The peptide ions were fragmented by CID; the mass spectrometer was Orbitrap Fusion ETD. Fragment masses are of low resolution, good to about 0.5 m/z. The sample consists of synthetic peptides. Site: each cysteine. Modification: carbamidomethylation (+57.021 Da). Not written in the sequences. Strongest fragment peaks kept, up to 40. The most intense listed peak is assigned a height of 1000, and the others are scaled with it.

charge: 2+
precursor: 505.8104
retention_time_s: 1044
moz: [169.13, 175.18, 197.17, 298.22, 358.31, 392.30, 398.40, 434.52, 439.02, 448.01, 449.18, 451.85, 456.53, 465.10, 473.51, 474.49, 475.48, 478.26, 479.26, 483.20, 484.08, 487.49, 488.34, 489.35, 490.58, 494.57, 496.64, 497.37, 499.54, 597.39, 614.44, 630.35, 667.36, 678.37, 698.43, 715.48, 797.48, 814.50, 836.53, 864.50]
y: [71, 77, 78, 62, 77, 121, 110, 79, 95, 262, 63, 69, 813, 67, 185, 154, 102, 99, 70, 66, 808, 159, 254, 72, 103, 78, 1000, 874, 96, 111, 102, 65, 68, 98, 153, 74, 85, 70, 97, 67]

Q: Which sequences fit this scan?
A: VPVTPRVSR
Match confidence: 0.99

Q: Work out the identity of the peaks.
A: 169.13 is a2, 175.18 is y1, 197.17 is b2, 358.31 is y6++, 456.53 is y8++, 494.57 is b5, 496.64 is parent-H2O++, 597.39 is y5-NH3, 614.44 is y5, 698.43 is y6-NH3, 715.48 is y6, 797.48 is y7-NH3, 814.50 is y7, 836.53 is b8

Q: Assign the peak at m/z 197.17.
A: That peak, m/z 197.17, is b2: the first 2 residues (VP), charge 1+.

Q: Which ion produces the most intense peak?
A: The peak at m/z 496.64 belongs to parent-H2O++, i.e. the whole peptide after loss of water.

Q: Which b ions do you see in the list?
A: b2, b5 and b8.

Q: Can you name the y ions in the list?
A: y1, y5, y6, y7 and y8.